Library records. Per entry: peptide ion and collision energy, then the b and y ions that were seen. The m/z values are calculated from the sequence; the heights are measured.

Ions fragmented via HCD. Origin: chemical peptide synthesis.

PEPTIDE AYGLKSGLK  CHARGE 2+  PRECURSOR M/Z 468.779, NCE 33
147.113:23 [y1+]
235.108:20 [b2+]
260.197:3 [y2+]
266.676:1 [y5++]
292.129:20 [b3+]
317.218:8 [y3+]
323.218:3 [y6++]
351.729:23 [y7++]
404.250:36 [y4+]
433.261:53 [y8++]
532.345:27 [y5+]
645.429:11 [y6+]
677.362:3 [b7+]
702.451:100 [y7+]
790.446:2 [b8+]
865.514:9 [y8+]

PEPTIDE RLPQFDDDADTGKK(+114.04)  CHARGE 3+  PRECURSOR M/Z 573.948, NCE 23
248.156:8 [b4++]
261.156:12 [y1+]
270.192:48 [b2+]
274.164:10 [y4++]
321.690:5 [b5++]
331.677:13 [y5++]
367.196:10 [y6++]
367.245:3 [b3+]
379.203:11 [b6++]
389.251:8 [y2+]
424.709:7 [y7++]
436.717:9 [b7++]
446.272:41 [y3+]
482.223:10 [y8++]
494.230:38 [b8++]
495.304:83 [b4+]
529.749:43 [b9++]
539.736:7 [y9++]
547.320:66 [y4+]
587.262:23 [b10++]
613.270:12 [y10++]
637.786:24 [b11++]
642.372:28 [b5+]
662.347:100 [y5+]
725.826:14 [y12++]
730.344:2 [b13++]
733.384:34 [y6+]
757.399:20 [b6+]
848.411:19 [y7+]
872.426:17 [b7+]
963.438:20 [y8+]
987.453:55 [b8+]
1058.490:13 [b9+]
1078.465:12 [y9+]
1173.517:12 [b10+]

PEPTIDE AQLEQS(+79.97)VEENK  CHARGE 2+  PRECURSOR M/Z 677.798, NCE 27
147.113:11 [y1+]
200.103:100 [b2+]
261.156:21 [y2+]
313.187:28 [b3+]
390.198:18 [y3+]
442.230:10 [b4+]
519.241:28 [y4+]
578.250:13 [y9++]
618.309:36 [y5+]
785.308:19 [y6+]
913.366:5 [y7+]
1042.409:13 [y8+]
1155.493:66 [y9+]

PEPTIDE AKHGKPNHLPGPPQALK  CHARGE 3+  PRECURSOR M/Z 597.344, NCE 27
147.113:7 [y1+]
200.139:8 [b2+]
327.203:1 [y6++]
337.198:2 [b3+]
404.240:21 [y8++]
435.738:7 [b8++]
460.782:4 [y9++]
492.280:100 [b9++]
522.315:1 [b5+]
540.807:1 [b10++]
556.345:1 [y5+]
569.317:2 [b11++]
634.859:2 [y12++]
653.398:7 [y6+]
710.420:5 [y7+]
727.417:8 [y14++]
765.918:2 [b15++]
795.947:17 [y15++]
807.472:98 [y8+]
822.460:2 [b16++]
870.469:2 [b8+]
920.556:4 [y9+]
983.553:8 [b9+]

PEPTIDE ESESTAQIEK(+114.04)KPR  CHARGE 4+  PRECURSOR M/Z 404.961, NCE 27
175.119:7 [y1+]
217.082:17 [b2+]
272.172:33 [y2+]
321.706:24 [y4++]
338.201:5 [y7+++]
361.880:8 [y8+++]
386.227:40 [y5++]
442.769:95 [y6++]
506.799:71 [y7++]
534.204:7 [b5+]
542.317:100 [y8++]
592.841:15 [y9++]
636.357:11 [y10++]
642.405:27 [y4+]
771.447:35 [y5+]
884.531:9 [y6+]

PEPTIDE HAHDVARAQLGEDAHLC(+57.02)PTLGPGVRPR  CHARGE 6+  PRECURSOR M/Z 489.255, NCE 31
173.585:12 [b3++]
175.119:10 [y1+]
209.103:32 [b2+]
231.098:18 [b4++]
272.172:5 [y2+]
280.632:7 [b5++]
329.502:15 [b9+++]
341.211:8 [y6++]
346.162:6 [b3+]
350.545:8 [y10+++]
367.197:2 [b10+++]
369.722:24 [y7++]
386.204:4 [b11+++]
403.889:4 [y11+++]
426.264:23 [y8++]
429.218:3 [b12+++]
429.720:6 [b8++]
461.189:15 [b4+]
467.560:11 [b13+++]
476.788:8 [y9++]
487.270:13 [y13+++]
493.749:40 [b9++]
510.949:20 [y14+++]
525.314:100 [y10++]
536.926:12 [b15+++]
549.291:7 [y15+++]
550.291:10 [b10++]
574.620:2 [b16+++]
578.802:14 [b11++]
592.305:4 [y16+++]
605.330:66 [y11++]
611.313:23 [y17+++]
627.964:9 [b17+++]
643.323:8 [b12++]
661.872:38 [y12++]
693.997:2 [b19+++]
700.837:33 [b13++]
730.401:5 [y13++]
736.355:23 [b14++]
738.437:6 [y7+]
765.920:2 [y14++]
804.885:2 [b15++]
823.433:2 [y15++]

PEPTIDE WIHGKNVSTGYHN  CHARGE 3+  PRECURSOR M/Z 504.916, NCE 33
133.061:24 [y1+]
270.120:82 [y2+]
296.130:3 [y5++]
300.171:18 [b2+]
311.677:1 [b5++]
339.646:1 [y6++]
368.698:10 [b6++]
418.232:8 [b7++]
433.183:10 [y3+]
437.230:35 [b3+]
461.748:4 [b8++]
490.204:32 [y4+]
494.251:7 [b4+]
510.249:2 [y9++]
512.272:1 [b9++]
538.760:19 [y10++]
540.783:1 [b10++]
591.252:50 [y5+]
607.289:100 [y11++]
622.346:8 [b5+]
663.831:10 [y12++]
678.284:64 [y6+]
736.389:7 [b6+]
777.353:11 [y7+]
835.457:3 [b7+]
891.396:10 [y8+]
1019.490:4 [y9+]
1076.512:8 [y10+]
1080.558:1 [b10+]

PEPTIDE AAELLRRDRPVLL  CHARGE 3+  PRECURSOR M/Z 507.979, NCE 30
132.102:47 [y1+]
143.081:41 [b2+]
245.186:24 [y2+]
405.751:24 [b7++]
463.264:100 [b8++]
512.822:12 [y8++]
541.315:24 [b9++]
597.408:47 [y5+]
625.906:18 [y10++]
639.375:24 [b11++]
690.428:76 [y11++]
695.917:29 [b12++]
725.946:41 [y12++]

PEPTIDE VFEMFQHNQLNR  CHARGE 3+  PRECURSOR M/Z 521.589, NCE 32
175.119:17 [y1+]
247.144:42 [b2+]
289.162:19 [y2+]
376.187:8 [b3+]
391.207:37 [y6++]
402.246:19 [y3+]
455.236:9 [y7++]
528.770:50 [y8++]
530.305:21 [y4+]
594.291:77 [y9++]
644.347:72 [y5+]
658.812:100 [y10++]
732.346:89 [y11++]
781.406:87 [y6+]
909.465:41 [y7+]
1056.533:25 [y8+]
1187.574:9 [y9+]

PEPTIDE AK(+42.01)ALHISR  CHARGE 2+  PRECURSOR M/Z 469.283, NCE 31
175.119:8 [y1+]
242.150:36 [b2+]
256.651:9 [y4++]
262.151:13 [y2+]
313.187:32 [b3+]
348.711:9 [y6++]
375.235:18 [y3+]
426.271:2 [b4+]
433.764:28 [y7++]
512.294:42 [y4+]
563.330:5 [b5+]
625.378:34 [y5+]
676.414:2 [b6+]
696.415:100 [y6+]
866.521:3 [y7+]

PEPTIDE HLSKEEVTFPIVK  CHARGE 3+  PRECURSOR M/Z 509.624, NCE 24
147.113:48 [y1+]
246.181:27 [y2+]
251.150:39 [b2+]
298.164:12 [b5++]
362.685:30 [b6++]
412.219:61 [b7++]
456.318:42 [y4+]
462.743:12 [b8++]
466.277:9 [b4+]
536.277:42 [b9++]
584.803:33 [b10++]
595.320:9 [b5+]
603.386:39 [y5+]
638.861:45 [y11++]
641.346:42 [b11++]
690.880:15 [b12++]
695.403:33 [y12++]
704.434:100 [y6+]
724.362:12 [b6+]
803.503:39 [y7+]
823.431:9 [b7+]
932.545:9 [y8+]
1061.588:6 [y9+]
1071.547:12 [b9+]

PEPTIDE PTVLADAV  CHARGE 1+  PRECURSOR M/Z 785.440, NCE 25
199.108:3 [b2+]
298.176:27 [b3+]
411.260:47 [b4+]
482.297:42 [b5+]
488.271:18 [y5+]
587.340:10 [y6+]
597.324:85 [b6+]
668.361:100 [b7+]

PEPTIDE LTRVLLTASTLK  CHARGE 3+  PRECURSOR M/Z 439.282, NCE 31
147.113:23 [y1+]
186.124:1 [b3++]
215.139:8 [b2+]
235.658:4 [b4++]
260.197:19 [y2+]
292.200:7 [b5++]
310.684:3 [y6++]
361.245:12 [y3+]
371.240:17 [b3+]
399.266:3 [b7++]
448.277:41 [y4+]
470.309:36 [b4+]
519.314:49 [y5+]
551.353:5 [y10++]
583.393:100 [b5+]
601.877:32 [y11++]
620.361:81 [y6+]
696.477:36 [b6+]
733.445:18 [y7+]
797.524:4 [b7+]
1056.641:2 [b10+]